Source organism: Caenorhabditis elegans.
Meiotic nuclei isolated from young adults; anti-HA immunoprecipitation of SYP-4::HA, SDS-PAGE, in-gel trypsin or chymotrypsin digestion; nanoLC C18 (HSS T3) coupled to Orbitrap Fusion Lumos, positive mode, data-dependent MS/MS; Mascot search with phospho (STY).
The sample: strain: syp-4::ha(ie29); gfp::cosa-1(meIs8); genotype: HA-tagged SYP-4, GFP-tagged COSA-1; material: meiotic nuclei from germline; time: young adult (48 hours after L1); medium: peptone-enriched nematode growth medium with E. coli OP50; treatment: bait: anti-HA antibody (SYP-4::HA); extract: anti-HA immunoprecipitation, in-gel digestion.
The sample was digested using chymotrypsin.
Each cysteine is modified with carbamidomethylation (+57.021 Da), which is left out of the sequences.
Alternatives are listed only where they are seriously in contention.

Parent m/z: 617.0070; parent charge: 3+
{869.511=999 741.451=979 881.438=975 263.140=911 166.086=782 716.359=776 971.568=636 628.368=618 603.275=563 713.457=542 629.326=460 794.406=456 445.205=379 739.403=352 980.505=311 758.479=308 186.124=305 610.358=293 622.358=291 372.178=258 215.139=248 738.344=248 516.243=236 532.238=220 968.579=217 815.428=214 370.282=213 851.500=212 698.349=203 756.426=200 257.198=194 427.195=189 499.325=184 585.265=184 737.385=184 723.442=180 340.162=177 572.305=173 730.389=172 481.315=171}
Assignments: {"166.086": "y1", "186.124": "int. GK", "257.198": "b2", "370.282": "b3", "372.178": "int. IEE", "481.315": "b4-18", "499.325": "b4", "610.358": "b5-18", "622.358": "y6", "628.368": "b5", "713.457": "a6", "723.442": "b6-18", "737.385": "y7", "741.451": "b6", "794.406": "y8", "851.500": "b7-18", "869.511": "b7", "881.438": "y9", "968.579": "b8", "980.505": "y10"}
Best candidate: KKIEEIQVSGDGKSALF
Confidence: 0.99
Other possibilities: none in contention
Modified residues: none; Molecular formula: C82H137N21O27; Calculated monoisotopic mass: 1847.9993 Da; Matched intensity: 55%; Cleavages seen: 11 of 16; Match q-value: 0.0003; Protein's organism: Caenorhabditis elegans; Stretches of unproven order: G12-L16